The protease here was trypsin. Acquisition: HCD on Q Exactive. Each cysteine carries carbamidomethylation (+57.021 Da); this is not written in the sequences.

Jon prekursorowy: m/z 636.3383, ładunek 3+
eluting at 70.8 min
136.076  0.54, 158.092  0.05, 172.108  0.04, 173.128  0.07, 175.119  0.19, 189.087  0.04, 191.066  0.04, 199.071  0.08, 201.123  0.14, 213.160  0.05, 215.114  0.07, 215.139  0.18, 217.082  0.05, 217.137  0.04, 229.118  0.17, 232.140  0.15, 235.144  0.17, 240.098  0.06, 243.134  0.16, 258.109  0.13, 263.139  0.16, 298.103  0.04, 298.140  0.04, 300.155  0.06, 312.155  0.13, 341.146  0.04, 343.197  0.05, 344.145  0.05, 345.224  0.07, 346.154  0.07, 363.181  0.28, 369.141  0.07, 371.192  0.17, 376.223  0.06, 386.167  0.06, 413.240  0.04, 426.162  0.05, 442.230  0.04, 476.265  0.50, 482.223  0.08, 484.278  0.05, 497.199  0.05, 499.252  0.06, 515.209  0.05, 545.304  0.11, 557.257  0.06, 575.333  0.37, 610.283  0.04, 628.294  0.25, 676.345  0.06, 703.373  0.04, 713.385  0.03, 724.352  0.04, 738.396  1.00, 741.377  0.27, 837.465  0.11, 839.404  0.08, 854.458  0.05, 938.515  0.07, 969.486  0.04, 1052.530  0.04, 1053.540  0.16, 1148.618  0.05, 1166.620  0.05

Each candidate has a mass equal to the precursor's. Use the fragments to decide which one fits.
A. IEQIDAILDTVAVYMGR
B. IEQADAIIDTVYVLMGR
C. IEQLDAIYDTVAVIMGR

The peptide is IEQADAIIDTVYVLMGR (B). The b and y ions that match come to 6 for A, 18 for B and 8 for C.

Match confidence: 99%
Ions assigned: immonium Y at 136.076, y1-NH3+ at 158.092, internal TV-CO at 173.128, y1+ at 175.119, internal DT-CO at 189.087, internal DT-H2O at 199.071, internal TV at 201.123, internal VL at 213.160, y2-NH3+ at 215.114, a2+ at 215.139, internal DT at 217.082, y2+ at 232.140, internal VY-CO at 235.144, internal EQ-H2O at 240.098, b2+ at 243.134, internal EQ at 258.109, internal VY at 263.139, internal DAI at 300.155, a3+ at 343.197, y3-NH3+ at 346.154, y3+ at 363.181, b3+ at 371.192, internal YVL at 376.223, internal QADA at 386.167, internal DAII at 413.240, b4+ at 442.230, y4+ at 476.265, b5+ at 557.257, y5+ at 575.333, b6-H2O+ at 610.283, b6+ at 628.294, a7+ at 713.385, b7-NH3+ at 724.352, y6+ at 738.396, b7+ at 741.377, y7+ at 837.465, b8+ at 854.458, y8+ at 938.515, b9+ at 969.486, b10-H2O+ at 1052.530, y9+ at 1053.540, y10-H2O+ at 1148.618, y10+ at 1166.620
Probable co-eluting peptide: VEDVVTFFQYMAEGLR (3+), giving b2+ at 229.118, b3+ at 344.145, y3+ at 345.224, y5+ at 545.304, y6+ at 676.345, y7+ at 839.404